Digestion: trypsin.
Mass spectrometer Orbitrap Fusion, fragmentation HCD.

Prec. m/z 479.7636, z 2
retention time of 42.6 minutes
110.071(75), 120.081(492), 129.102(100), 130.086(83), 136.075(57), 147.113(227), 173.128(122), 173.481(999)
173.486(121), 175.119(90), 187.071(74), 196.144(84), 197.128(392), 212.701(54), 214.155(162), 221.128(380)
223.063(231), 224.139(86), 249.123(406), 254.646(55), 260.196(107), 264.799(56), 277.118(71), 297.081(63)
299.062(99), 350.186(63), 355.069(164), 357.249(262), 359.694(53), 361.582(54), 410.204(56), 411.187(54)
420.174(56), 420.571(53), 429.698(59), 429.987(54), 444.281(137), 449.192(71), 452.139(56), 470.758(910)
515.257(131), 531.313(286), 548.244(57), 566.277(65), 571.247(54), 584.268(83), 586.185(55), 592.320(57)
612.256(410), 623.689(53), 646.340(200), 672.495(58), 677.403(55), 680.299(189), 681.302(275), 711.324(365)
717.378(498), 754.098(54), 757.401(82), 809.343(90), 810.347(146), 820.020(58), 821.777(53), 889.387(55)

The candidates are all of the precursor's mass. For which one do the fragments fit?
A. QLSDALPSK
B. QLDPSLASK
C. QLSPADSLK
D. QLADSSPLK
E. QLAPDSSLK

The answer is D. Matching b and y ions: 3 for A, 2 for B, 3 for C, 7 for D and 4 for E.

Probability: 0.99
Peaks accounted for: y1-H2O (129.102), y1-NH3 (130.086), y1 (147.113), a2 (214.155), b2-H2O (224.139), y2 (260.196), y7-H2O(2+) (350.186), y3 (357.249), b4-H2O (410.204), b4-NH3 (411.187), y4 (444.281), precursor-H2O(2+) (470.758), y5 (531.313), b6-H2O (584.268), y6 (646.340), y7 (717.378)